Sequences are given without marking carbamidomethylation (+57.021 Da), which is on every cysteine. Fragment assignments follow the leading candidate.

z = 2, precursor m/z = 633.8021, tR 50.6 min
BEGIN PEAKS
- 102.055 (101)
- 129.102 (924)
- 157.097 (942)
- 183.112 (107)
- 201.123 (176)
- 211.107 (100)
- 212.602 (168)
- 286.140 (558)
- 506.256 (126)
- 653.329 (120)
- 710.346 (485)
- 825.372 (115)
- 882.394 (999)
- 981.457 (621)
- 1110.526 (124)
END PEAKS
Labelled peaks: 506.256 is y4+, 653.329 is y5+ +F, 710.346 is y6+ +G, 825.372 is y7+ +D, 882.394 is y8+ +G, 981.457 is y9+ +V, 157.097 is b2+ +GV, 286.140 is b3+ +E, 129.102 is a2+, 102.055 is immonium E
Possible peptides:
#1 GVEVGDGFETTR [99%]
Mods: none
Molecular formula: C53H83N15O21
Monoisotopic mass: 1265.5888 Da
Mass error: +0.7 ppm
Matched intensity: 88%
Precursor neutral mass: 1265.590 Da
Residues whose order the peaks leave open: G1-V2, E9-R12

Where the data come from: Sampled organism(s): Microbacterium sp. Cleavage enzyme: trypsin. Mass spectrometer: Q Exactive HF.